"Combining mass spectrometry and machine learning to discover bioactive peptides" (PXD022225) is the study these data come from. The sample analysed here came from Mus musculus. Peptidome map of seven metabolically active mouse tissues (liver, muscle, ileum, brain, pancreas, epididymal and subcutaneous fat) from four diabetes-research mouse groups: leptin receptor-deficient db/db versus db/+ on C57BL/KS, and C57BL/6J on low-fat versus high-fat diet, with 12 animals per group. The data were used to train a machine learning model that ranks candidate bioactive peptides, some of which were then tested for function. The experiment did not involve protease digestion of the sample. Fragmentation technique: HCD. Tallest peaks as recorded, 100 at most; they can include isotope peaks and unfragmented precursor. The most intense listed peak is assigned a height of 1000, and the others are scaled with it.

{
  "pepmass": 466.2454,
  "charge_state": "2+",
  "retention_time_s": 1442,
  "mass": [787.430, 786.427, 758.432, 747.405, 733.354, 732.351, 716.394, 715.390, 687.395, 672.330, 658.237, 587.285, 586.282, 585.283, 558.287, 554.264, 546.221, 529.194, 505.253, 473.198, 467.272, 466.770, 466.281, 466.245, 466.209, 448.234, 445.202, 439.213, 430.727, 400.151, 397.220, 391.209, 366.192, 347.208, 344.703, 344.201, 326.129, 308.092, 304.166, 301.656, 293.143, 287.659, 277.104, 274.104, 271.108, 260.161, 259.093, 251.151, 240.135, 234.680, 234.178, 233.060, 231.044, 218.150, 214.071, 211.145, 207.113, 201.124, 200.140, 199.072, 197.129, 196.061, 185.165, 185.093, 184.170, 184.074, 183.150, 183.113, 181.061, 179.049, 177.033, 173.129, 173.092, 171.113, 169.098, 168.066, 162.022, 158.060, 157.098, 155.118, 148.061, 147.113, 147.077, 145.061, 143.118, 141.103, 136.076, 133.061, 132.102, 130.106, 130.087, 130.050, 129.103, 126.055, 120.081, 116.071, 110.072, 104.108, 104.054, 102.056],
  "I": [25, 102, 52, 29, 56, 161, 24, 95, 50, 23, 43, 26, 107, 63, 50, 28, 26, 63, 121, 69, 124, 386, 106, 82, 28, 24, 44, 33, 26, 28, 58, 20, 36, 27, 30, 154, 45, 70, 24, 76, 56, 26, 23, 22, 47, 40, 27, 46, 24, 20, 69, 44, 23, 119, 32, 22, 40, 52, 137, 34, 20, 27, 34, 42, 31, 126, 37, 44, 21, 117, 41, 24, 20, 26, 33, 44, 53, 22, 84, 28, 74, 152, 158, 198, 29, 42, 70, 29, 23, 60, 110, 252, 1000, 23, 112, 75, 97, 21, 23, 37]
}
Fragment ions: 147.077 y1, 260.161 y2, 397.220 y3, 585.283 y5, 293.143 y5²⁺, 732.351 y6, 430.727 y7²⁺, 200.140 b2, 347.208 b3, 672.330 b6, 130.050 y1-NH3, 183.113 b2-NH3, 466.245 p²⁺, 326.129 GMH internal, 439.213 GMHL internal, 473.198 FGMH internal, 104.054 Imm-M, 110.072 Imm-H, 120.081 Imm-F, 733.354 y6 13C
Possible identities: {"AKFGMHLQ": 0.99}
PTMs: none | Formula: C42H66N12O10S | Monoisotopic mass: 930.4746 Da | Mass error: +1.8 ppm | Measured neutral mass: 930.476 Da | Order not fixed by the main ion series: G4-M5